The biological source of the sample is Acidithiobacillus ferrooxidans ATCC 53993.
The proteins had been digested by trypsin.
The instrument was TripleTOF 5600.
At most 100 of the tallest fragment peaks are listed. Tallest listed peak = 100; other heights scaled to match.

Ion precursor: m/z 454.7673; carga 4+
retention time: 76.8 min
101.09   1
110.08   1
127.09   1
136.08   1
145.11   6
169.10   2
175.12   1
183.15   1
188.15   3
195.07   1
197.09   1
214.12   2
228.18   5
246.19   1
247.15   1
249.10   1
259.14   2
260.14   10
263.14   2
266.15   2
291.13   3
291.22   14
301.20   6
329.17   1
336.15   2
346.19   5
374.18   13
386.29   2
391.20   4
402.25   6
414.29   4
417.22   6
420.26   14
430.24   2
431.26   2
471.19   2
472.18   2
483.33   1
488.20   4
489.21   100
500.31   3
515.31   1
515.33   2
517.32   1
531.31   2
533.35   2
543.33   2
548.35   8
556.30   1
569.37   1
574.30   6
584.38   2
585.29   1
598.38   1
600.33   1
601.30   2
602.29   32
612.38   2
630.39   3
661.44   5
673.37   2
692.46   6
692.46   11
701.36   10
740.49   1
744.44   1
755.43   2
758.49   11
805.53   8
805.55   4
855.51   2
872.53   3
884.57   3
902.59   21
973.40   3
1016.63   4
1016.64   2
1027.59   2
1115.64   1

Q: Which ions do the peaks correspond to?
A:
291.22 y(1)
420.26 y(2)
692.46 y(3)
805.53 y(4)
902.59 y(5)
1016.63 y(6)
260.14 b(1)
374.18 b(2)
489.21 b(3)
602.29 b(4)
701.36 b(5)
402.25 y(2)-H2O
884.57 y(5)-H2O
500.31 y(6)-NH3²⁺
471.19 b(3)-H2O
472.18 b(3)-NH3
346.19 a(2)
574.30 a(4)
214.12 internal-VN
386.29 internal-LK(+144.10)
612.38 internal-PLK(+144.10)E
145.11 whole tag

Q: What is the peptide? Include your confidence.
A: (+144.10)-DNDLVVNPLK(+144.10)EK(+144.10)
Match probability: 0.99